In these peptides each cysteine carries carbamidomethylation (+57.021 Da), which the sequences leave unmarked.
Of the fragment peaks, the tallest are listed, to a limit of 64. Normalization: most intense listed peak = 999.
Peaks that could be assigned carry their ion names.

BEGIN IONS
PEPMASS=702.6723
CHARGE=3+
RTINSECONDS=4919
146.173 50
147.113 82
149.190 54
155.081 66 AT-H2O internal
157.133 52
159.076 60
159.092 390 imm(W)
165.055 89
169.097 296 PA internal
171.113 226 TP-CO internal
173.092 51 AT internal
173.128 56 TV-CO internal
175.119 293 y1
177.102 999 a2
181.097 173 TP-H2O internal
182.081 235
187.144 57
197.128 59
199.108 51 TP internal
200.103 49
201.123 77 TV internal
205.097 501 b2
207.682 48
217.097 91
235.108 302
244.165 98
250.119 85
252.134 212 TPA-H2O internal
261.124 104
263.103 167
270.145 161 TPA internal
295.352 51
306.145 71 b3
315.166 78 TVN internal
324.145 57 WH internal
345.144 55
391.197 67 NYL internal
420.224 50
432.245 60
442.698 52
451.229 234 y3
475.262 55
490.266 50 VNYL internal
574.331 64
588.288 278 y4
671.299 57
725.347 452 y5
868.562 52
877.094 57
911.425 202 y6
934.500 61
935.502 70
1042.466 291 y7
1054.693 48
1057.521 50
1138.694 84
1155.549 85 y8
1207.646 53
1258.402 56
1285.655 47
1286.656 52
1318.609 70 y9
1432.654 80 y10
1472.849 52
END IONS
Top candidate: GFTPATVNYLMWHHFER (prob. 0.99)
Formula: C99H136N26O24S; Calculated monoisotopic mass: 2104.9942 Da; Intensity explained: 66%; Backbone bonds with an ion: 11 of 16; Neutral mass: 2104.995 Da

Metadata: Protease used: trypsin. Spectrometer: Q Exactive.